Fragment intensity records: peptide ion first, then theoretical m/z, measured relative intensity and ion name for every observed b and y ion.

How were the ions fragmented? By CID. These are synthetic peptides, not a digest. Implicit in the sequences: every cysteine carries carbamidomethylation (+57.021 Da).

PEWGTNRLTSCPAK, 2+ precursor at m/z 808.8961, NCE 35
[315.2027,0.28] [y3]
[388.7022,0.02] [y7++]
[413.1819,0.07] [b3]
[421.2012,0.02] [b7++]
[470.2034,0.03] [b4]
[475.2333,0.06] [y4]
[477.7432,0.05] [b8++]
[523.7742,0.02] [y9++]
[528.2671,0.05] [b9++]
[562.2654,0.18] [y5]
[571.2511,0.05] [b5]
[571.7831,0.05] [b10++]
[574.2980,0.05] [y10++]
[602.8088,0.06] [y11++]
[651.7984,0.07] [b11++]
[663.3130,0.17] [y6]
[685.2940,0.06] [b6]
[695.8484,1.00] [y12++]
[700.3248,0.14] [b12++]
[735.8433,0.11] [b13++]
[760.3698,0.11] [y13++]
[776.3971,0.55] [y7]
[841.3951,0.09] [b7]
[932.4982,0.05] [y8]
[954.4792,0.09] [b8]
[1046.5411,0.05] [y9]
[1055.5269,0.15] [b9]
[1142.5588,0.08] [b10]
[1147.5889,0.09] [y10]
[1204.6102,0.08] [y11]
[1302.5896,0.26] [b11]
[1390.6896,0.06] [y12]
[1470.6794,0.06] [b13]

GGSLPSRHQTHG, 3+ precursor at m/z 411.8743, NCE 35
[202.0822,0.04] [b3]
[213.0982,0.01] [y2]
[290.1353,0.01] [y5++]
[314.1459,0.02] [y3]
[315.1663,0.03] [b4]
[368.1859,0.23] [y6++]
[396.7092,0.07] [b8++]
[442.2045,0.02] [y4]
[460.2283,1.00] [y8++]
[460.7385,0.64] [b9++]
[511.2623,0.01] [b10++]
[516.7703,0.19] [y9++]
[560.2863,0.21] [y10++]
[579.2634,0.02] [y5]

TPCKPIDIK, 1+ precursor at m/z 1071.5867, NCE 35
[359.1384,0.04] [b3]
[487.2333,0.05] [b4]
[584.2861,0.02] [b5]
[585.3607,0.39] [y5]
[713.4556,0.21] [y6]
[812.3971,1.00] [b7]
[925.4811,0.05] [b8]

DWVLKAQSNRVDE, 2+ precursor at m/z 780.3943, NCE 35
[302.1135,0.25] [b2]
[401.1819,0.26] [b3]
[514.2660,0.10] [b4]
[518.2569,0.05] [y4]
[523.7649,0.12] [y9++]
[580.3069,0.18] [y10++]
[599.8200,0.09] [b10++]
[629.8411,0.12] [y11++]
[632.2998,0.08] [y5]
[642.3610,0.05] [b5]
[649.3542,0.23] [b11++]
[706.8677,1.00] [b12++]
[713.3981,0.12] [b6]
[719.3318,0.18] [y6]
[722.8808,0.71] [y12++]
[841.4567,0.05] [b7]
[847.3904,0.25] [y7]
[918.4276,0.81] [y8]
[928.4887,0.02] [b8]
[1042.5316,0.01] [b9]
[1046.5225,0.32] [y9]
[1159.6066,0.18] [y10]
[1198.6327,0.01] [b10]
[1258.6750,0.02] [y11]
[1297.7012,0.01] [b11]

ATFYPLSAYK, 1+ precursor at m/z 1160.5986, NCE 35
[381.2133,0.03] [y3]
[468.2453,0.17] [y4]
[483.2238,0.02] [b4]
[580.2766,0.01] [b5]
[581.3293,0.03] [y5]
[678.3821,1.00] [y6]
[693.3607,0.04] [b6]
[780.3926,0.04] [b7]
[841.4454,0.25] [y7]
[851.4298,0.12] [b8]
[988.5139,0.16] [y8]
[1014.4931,0.09] [b9]
[1089.5615,0.02] [y9]

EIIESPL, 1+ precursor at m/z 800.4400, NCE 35
[229.1547,0.04] [y2]
[243.1339,0.04] [b2]
[316.1867,0.08] [y3]
[356.2180,0.06] [b3]
[445.2293,0.07] [y4]
[485.2606,0.10] [b4]
[558.3134,0.05] [y5]
[572.2926,1.00] [b5]
[669.3454,0.05] [b6]

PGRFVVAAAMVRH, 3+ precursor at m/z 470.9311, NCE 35
[156.0768,0.18] [y1]
[156.5926,0.02] [y2++]
[271.6470,0.11] [y4++]
[279.1634,0.08] [b5++]
[307.1656,0.19] [y5++]
[311.1826,0.02] [b3]
[312.1779,0.09] [y2]
[328.6976,0.21] [b6++]
[342.6841,0.18] [y6++]
[364.2161,0.28] [b7++]
[378.2027,0.19] [y7++]
[399.7347,0.51] [b8++]
[411.2463,0.45] [y3]
[427.7369,0.09] [y8++]
[435.2532,0.35] [b9++]
[458.2510,0.13] [b4]
[477.2711,0.01] [y9++]
[500.7735,0.12] [b10++]
[542.2867,0.52] [y4]
[550.8053,0.02] [y10++]
[557.3195,0.16] [b5]
[613.3239,0.43] [y5]
[628.8559,1.00] [y11++]
[656.3879,0.22] [b6]
[657.3666,0.09] [y12++]
[684.3610,0.16] [y6]
[727.4250,0.17] [b7]
[755.3981,0.11] [y7]
[798.4621,0.13] [b8]
[869.4992,0.10] [b9]

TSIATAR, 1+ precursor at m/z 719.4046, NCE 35
[246.1561,0.56] [y2]
[302.1711,0.61] [b3]
[347.2037,0.83] [y3]
[373.2082,0.75] [b4]
[418.2408,0.67] [y4]
[474.2558,0.61] [b5]
[531.3250,1.00] [y5]
[545.2930,0.64] [b6]
[618.3569,0.78] [y6]

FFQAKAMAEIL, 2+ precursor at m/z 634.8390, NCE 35
[245.1860,0.15] [y2]
[295.1441,0.06] [b2]
[374.2286,0.03] [y3]
[423.2027,0.07] [b3]
[423.7413,0.02] [y8++]
[445.2657,0.09] [y4]
[448.2284,0.02] [b8++]
[487.7706,0.05] [y9++]
[494.2398,0.07] [b4]
[512.7497,0.29] [b9++]
[561.3048,0.13] [y10++]
[569.2917,1.00] [b10++]
[576.3062,0.04] [y5]
[622.3348,0.16] [b5]
[647.3433,0.02] [y6]
[693.3719,0.04] [b6]
[775.4382,0.05] [y7]
[824.4124,0.20] [b7]
[846.4753,0.11] [y8]
[895.4495,0.11] [b8]
[974.5339,0.08] [y9]
[1024.4921,0.61] [b9]
[1121.6023,0.04] [y10]
[1137.5762,0.08] [b10]

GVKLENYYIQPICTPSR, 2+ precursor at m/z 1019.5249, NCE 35
[359.2037,0.03] [y3]
[398.2762,0.03] [b4]
[460.2514,0.04] [y4]
[527.3188,0.06] [b5]
[620.2820,0.12] [y5]
[641.3617,0.03] [b6]
[733.3661,0.02] [y6]
[804.4250,0.10] [b7]
[830.4189,1.00] [y7]
[888.9531,0.01] [b15++]
[932.4691,0.03] [b16++]
[941.4800,0.25] [y15++]
[958.4775,0.54] [y8]
[967.4883,0.11] [b8]
[991.0142,0.01] [y16++]
[1071.5615,0.29] [y9]
[1080.5724,0.25] [b9]
[1208.6310,0.43] [b10]
[1234.6249,0.42] [y10]
[1397.6882,0.15] [y11]
[1418.7678,0.09] [b12]
[1511.7311,0.22] [y12]
[1578.7985,0.06] [b13]
[1640.7737,0.15] [y13]
[1679.8462,0.06] [b14]
[1753.8578,0.09] [y14]

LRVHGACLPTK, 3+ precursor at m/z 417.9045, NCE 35
[147.1128,0.23] [y1]
[185.1341,0.03] [b3++]
[248.1605,0.09] [y2]
[253.6635,0.71] [b4++]
[270.1924,0.08] [b2]
[282.1743,0.85] [b5++]
[309.6676,0.30] [y5++]
[317.6928,0.67] [b6++]
[345.2133,0.71] [y3]
[369.2609,0.11] [b3]
[373.6969,0.20] [y7++]
[397.7081,0.82] [b7++]
[442.2263,0.06] [y8++]
[454.2502,1.00] [b8++]
[458.2973,0.33] [y4]
[491.7606,0.05] [y9++]
[502.7766,0.21] [b9++]
[506.3198,0.80] [b4]
[553.3004,0.47] [b10++]
[563.3412,0.11] [b5]
[569.8111,0.11] [y10++]
[618.3279,0.88] [y5]
[634.3784,0.12] [b6]
[689.3651,0.21] [y6]
[746.3865,0.58] [y7]
[794.4090,0.06] [b7]
[907.4930,0.18] [b8]

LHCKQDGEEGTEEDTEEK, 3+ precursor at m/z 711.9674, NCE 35
[251.1503,0.21] [b2]
[276.1554,0.11] [y2]
[334.1709,0.01] [b5++]
[391.6843,0.11] [b6++]
[405.1980,0.02] [y3]
[411.1809,0.06] [b3]
[420.1951,0.04] [b7++]
[484.7164,0.09] [b8++]
[490.7064,0.01] [y8++]
[506.2457,0.19] [y4]
[539.2759,0.02] [b4]
[549.2377,0.23] [b9++]
[577.7484,0.07] [b10++]
[583.7384,0.04] [y10++]
[621.2726,0.15] [y5]
[628.2722,0.10] [b11++]
[648.2597,0.02] [y11++]
[667.3344,0.04] [b5]
[676.7704,0.04] [y12++]
[692.7935,0.14] [b12++]
[734.2839,0.03] [y13++]
[750.3152,0.20] [y6]
[757.3148,0.04] [b13++]
[782.3614,0.04] [b6]
[798.3132,0.02] [y14++]
[814.8283,0.21] [b14++]
[839.3829,0.03] [b7]
[862.3607,0.12] [y15++]
[865.3521,0.03] [b15++]
[879.3578,0.23] [y7]
[929.8734,0.21] [b16++]
[942.3760,1.00] [y16++]
[968.4254,0.09] [b8]
[980.4055,0.15] [y8]
[994.3947,0.12] [b17++]
[1037.4269,0.37] [y9]
[1097.4680,0.02] [b9]
[1154.4895,0.02] [b10]
[1166.4695,0.12] [y10]
[1352.5336,0.05] [y12]

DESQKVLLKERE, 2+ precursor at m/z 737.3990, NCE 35
[245.0768,0.09] [b2]
[304.1616,0.13] [y2]
[332.1089,0.03] [b3]
[344.1690,0.02] [b6++]
[433.2041,0.17] [y3]
[443.7715,0.07] [y7++]
[460.1674,0.06] [b4]
[507.8189,0.08] [y8++]
[521.3006,0.01] [b9++]
[561.2991,0.40] [y4]
[571.8482,0.06] [y9++]
[585.8219,0.01] [b10++]
[588.2624,0.05] [b5]
[615.3643,0.77] [y10++]
[663.8724,0.34] [b11++]
[674.3832,0.45] [y5]
[679.8856,1.00] [y11++]
[687.3308,0.29] [b6]
[787.4672,0.94] [y6]
[800.4149,0.13] [b7]
[886.5356,0.81] [y7]
[913.4989,0.13] [b8]
[1014.6306,0.31] [y8]
[1041.5939,0.05] [b9]
[1142.6892,0.04] [y9]
[1170.6365,0.05] [b10]
[1229.7212,0.03] [y10]

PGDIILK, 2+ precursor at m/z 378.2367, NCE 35
[147.1128,0.35] [y1]
[155.0815,0.09] [b2]
[260.1969,0.24] [y2]
[270.1085,0.39] [b3]
[301.1996,0.03] [y5++]
[329.7103,0.02] [y6++]
[383.1925,0.19] [b4]
[486.3650,0.18] [y4]
[496.2766,0.36] [b5]
[601.3920,0.31] [y5]
[609.3607,0.28] [b6]
[658.4134,1.00] [y6]